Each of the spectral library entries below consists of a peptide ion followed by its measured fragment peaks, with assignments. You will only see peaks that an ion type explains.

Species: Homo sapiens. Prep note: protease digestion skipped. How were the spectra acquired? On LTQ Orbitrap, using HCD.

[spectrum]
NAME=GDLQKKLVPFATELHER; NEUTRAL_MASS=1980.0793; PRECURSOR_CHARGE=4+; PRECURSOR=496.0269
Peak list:
110.070 295 imm. H; 120.080 307 imm. F; 175.118 135 y1; 221.112 149 y3^2; 263.138 192 b5-17^2
304.160 154 y2; 367.187 883 y9^3; 383.230 180 b7-18^2; 392.235 147 b7^2; 428.217 260 y7^2
441.218 351 y3; 469.347 190 internal KKLV; 501.750 246 y8^2; 550.276 1000 y9^2; 554.303 222 y4
683.344 198 y5; 783.469 130 b7; 784.390 301 y6; 855.423 712 y7; 882.536 255 b8
1002.492 267 y8
How sure: 99%

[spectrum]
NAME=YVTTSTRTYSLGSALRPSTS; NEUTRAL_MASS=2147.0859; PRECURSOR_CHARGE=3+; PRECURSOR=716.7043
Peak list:
136.075 315 imm. Y; 207.097 19 y2; 235.143 568 a2; 263.137 187 b2; 364.186 37 b3
391.181 33 y4; 547.281 52 y5; 548.277 18 y5 iso1; 660.365 84 y6; 731.403 50 y7
748.398 25 y14^2; 798.917 40 y15^2; 818.432 80 y8; 842.435 132 y16^2; 875.454 215 y9
879.456 58 b16^2; 892.957 175 y17^2; 910.457 21 b8; 934.480 93 y18-18^2; 943.479 1000 y18^2
988.540 29 y10; 993.010 65 y19^2; 993.517 88 y19^2 iso1; 1075.569 35 y11; 1142.550 20 b10-18
1160.552 56 b10; 1273.624 24 b11; 1339.671 19 y13
How sure: 99%

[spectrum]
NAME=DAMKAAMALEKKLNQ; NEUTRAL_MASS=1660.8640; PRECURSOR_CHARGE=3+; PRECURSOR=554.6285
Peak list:
130.049 580 y1-17; 147.076 1000 y1; 159.076 482 a2; 187.071 370 b2; 261.118 281 y2
402.215 180 internal AMKA; 436.763 209 y7^2; 448.924 191 y12^3; 492.604 531 y13^3; 502.297 278 y4
516.283 211 y14^3; 516.615 257 y14^3 iso1; 548.951 549 precursor-17^3; 549.286 701 precursor-17^3 iso1; 573.320 211 y10^2
588.281 429 b6; 608.839 749 y11^2; 630.392 455 y5; 672.884 491 y12^2; 701.385 226 b13^2
719.320 543 b7; 738.405 475 y13^2; 758.403 414 b14^2; 759.430 587 y6; 790.350 700 b8
872.517 311 y7; 943.552 217 y8
How sure: 99%